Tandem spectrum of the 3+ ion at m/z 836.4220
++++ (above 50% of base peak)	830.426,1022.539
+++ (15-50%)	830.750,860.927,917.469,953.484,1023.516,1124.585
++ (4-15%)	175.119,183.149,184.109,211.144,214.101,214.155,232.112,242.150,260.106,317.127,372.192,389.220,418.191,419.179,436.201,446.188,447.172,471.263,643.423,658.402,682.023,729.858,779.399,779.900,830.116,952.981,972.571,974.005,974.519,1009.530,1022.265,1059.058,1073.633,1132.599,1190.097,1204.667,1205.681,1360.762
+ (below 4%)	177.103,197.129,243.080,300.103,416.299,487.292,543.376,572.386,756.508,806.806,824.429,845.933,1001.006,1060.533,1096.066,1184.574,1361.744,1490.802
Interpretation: QMGFPLIYVEAEQVEDDRVLR (prob. 99%)
PTMs: none
Monoisotopic mass: 2506.2526 Da
Error: -3.4 ppm
Bond coverage: 12 of 20
Peak annotations: y1 at 175.12; PL-CO internal at 183.15; PL internal at 211.14; a2 at 232.11; b2-NH3 at 243.08; b2 at 260.11; b3-NH3 at 300.10; b3 at 317.13; b4-H2O at 446.19; b4-NH3 at 447.17; PLIY internal at 487.29; y4 at 543.38; y5 at 658.40; y12(2+) at 729.86; y13(2+) at 779.40; y13(2+) isotope at 779.90; precursor-H2O(3+) at 830.43; precursor-NH3(3+) at 830.75; y14(2+) at 860.93; y15(2+) at 917.47; y16(2+) at 974.01; y17(2+) at 1022.54; y18(2+) at 1096.07; y19(2+) at 1124.59; y20(2+) at 1190.10

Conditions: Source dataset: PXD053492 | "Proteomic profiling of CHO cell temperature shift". Organism of origin: Cricetulus griseus. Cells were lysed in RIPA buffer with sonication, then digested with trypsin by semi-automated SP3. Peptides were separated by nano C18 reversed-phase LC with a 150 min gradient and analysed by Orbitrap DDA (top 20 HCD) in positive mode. Experimental condition: strain: CHO-K1 (monoclonal antibody producing); material: cells; medium: SFM-II; treatment: 37 °C (no shift). enzyme=trypsin. Fragmentation was carried out by HCD, with Orbitrap Eclipse as the instrument.